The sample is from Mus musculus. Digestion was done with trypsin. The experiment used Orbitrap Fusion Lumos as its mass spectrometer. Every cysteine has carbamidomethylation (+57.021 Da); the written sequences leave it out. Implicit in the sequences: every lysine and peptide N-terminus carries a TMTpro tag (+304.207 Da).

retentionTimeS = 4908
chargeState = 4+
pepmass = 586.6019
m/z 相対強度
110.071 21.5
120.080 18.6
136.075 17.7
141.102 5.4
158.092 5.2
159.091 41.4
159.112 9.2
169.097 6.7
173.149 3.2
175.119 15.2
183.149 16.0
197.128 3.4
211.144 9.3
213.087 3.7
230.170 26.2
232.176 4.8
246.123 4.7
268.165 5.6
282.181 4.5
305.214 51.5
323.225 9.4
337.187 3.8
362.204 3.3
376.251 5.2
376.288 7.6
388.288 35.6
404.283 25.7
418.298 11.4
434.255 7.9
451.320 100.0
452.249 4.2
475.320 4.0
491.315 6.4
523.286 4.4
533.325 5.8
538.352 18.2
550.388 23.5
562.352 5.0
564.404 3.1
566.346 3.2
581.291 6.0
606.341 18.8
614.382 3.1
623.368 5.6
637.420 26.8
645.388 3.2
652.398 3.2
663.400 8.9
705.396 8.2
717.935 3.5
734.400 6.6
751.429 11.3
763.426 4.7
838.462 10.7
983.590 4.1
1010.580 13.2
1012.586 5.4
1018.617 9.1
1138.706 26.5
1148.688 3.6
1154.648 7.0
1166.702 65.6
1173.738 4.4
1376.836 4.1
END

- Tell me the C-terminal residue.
  Residue: lysine (K).

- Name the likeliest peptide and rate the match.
  VSDQKPLGSWSVK (99%)

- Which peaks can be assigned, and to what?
  159.091 [imm W] | 183.149 [int PL-CO] | 211.144 [int PL] | 268.165 [int PLG] | 305.214 [tag ion] | 376.288 [a(1)] | 404.283 [b(1)] | 451.320 [y(1)] | 491.315 [b(2)] | 550.388 [y(2)] | 606.341 [b(3)] | 637.420 [y(3)] | 734.400 [b(4)] | 763.426 [int SDQK] | 1138.706 [a(5)] | 1148.688 [b(5)-H2O] | 1166.702 [b(5)] | 1376.836 [b(7)]

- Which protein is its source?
  Nucleolar protein 11 (Nol11, Q8BJW5), residues 48 to 60.

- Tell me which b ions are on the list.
  b1, b2, b3, b4, b5 and b7.

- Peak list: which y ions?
  y1, y2 and y3.

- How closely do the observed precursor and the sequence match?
  The m/z calculates to 586.6018, so the error is +0.2 ppm.